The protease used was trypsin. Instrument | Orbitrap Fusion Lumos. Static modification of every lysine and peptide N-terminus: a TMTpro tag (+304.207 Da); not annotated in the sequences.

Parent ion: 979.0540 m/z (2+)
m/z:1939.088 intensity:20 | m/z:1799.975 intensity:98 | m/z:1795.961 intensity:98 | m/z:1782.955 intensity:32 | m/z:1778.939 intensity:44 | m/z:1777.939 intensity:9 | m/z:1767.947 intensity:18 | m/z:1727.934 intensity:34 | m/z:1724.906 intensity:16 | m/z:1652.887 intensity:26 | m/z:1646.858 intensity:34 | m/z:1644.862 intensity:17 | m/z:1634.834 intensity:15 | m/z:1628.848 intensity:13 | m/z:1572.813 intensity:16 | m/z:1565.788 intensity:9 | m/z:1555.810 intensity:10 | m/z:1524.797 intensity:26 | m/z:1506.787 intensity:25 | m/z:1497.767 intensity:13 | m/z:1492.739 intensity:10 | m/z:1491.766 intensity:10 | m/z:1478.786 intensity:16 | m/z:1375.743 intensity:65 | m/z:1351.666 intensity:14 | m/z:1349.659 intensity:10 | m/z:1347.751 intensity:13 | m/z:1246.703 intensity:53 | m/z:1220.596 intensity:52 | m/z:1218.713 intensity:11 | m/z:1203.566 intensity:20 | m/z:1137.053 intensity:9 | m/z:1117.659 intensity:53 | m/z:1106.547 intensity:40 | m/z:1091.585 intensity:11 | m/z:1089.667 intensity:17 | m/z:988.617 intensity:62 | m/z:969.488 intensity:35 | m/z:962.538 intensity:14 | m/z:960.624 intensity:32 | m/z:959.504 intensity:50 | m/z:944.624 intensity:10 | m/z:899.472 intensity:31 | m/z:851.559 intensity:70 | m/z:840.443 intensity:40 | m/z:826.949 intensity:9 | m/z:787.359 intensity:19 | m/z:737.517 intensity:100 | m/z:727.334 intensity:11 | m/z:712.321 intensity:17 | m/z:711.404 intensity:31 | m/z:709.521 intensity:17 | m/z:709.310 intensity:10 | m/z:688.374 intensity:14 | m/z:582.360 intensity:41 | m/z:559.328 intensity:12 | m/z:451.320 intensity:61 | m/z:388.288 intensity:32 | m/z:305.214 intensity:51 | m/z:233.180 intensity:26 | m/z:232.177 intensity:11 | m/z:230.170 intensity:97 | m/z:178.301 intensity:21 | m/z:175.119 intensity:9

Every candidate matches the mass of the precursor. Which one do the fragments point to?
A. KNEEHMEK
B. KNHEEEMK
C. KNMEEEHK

B
Series b and y, matched ions: 8 for A, 16 for B and 6 for C.

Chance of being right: 99%
What each peak is: 737.517: b1, 851.559: b2, 1375.743: b6, 988.617: b3, 451.320: y1, 1117.659: b4, 1246.703: b5, 1220.596: y7, 305.214: cleaved tag, 582.360: y2, 840.443: y4, 1106.547: y6, 969.488: y5, 960.624: a3, 711.404: y3, 1506.787: b7, 1203.566: y7-NH3, 709.521: a1, 1089.667: a4, 1478.786: a7, 688.374: b6++, 1347.751: a6, 559.328: b4++, 1218.713: a5